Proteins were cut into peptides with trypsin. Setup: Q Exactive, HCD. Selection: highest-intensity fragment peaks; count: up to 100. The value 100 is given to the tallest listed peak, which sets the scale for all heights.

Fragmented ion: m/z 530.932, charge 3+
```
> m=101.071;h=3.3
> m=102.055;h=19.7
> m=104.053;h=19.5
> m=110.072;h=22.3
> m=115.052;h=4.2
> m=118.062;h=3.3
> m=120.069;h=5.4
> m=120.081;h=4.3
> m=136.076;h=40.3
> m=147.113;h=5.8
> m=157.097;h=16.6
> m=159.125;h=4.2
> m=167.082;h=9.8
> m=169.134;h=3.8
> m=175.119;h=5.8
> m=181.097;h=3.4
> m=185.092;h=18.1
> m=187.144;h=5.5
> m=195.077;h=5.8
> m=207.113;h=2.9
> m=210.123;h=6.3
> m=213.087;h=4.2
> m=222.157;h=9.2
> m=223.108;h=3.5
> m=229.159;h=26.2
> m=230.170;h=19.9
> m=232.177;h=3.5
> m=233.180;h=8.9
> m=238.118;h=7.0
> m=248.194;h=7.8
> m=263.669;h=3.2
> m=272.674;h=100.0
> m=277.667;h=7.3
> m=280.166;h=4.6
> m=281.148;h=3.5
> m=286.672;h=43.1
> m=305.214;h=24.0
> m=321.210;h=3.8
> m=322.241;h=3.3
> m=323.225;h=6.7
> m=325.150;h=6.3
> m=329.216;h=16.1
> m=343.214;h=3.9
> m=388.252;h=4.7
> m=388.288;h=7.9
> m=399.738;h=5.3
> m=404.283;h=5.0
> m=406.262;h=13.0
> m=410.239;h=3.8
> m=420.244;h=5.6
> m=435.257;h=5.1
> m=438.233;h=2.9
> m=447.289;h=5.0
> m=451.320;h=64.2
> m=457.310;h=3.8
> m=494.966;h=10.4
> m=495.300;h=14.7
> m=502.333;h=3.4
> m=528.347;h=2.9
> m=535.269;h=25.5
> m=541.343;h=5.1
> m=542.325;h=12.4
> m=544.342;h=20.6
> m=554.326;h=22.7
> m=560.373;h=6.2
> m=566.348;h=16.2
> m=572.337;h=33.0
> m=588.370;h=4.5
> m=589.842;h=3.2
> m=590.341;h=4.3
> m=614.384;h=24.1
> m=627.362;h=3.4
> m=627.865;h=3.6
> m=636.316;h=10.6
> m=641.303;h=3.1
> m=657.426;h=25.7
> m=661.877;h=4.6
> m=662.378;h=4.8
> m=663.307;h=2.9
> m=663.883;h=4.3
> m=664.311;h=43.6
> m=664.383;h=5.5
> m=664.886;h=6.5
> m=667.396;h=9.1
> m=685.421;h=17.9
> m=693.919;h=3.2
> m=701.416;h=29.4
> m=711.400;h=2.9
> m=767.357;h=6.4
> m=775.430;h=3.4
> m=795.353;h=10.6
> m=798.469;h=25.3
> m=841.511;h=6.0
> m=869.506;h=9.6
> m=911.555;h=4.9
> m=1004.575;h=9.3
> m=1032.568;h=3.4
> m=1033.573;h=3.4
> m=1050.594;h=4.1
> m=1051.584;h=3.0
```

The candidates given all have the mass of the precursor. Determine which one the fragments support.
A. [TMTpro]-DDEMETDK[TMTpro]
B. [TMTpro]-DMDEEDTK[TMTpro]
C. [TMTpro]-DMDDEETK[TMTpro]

(A)
Matched b and y ions stand at 7 for A, 4 for B and 2 for C.

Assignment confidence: firm, 99%
Peak identities:
- E immonium, 102.055
- M immonium, 104.053
- cleaved tag, 305.214
- b1, 420.244
- y1, 451.320
- b2, 535.269
- y2, 566.348
- a3, 636.316
- b3, 664.311
- y3, 667.396
- a4, 767.357
- b4, 795.353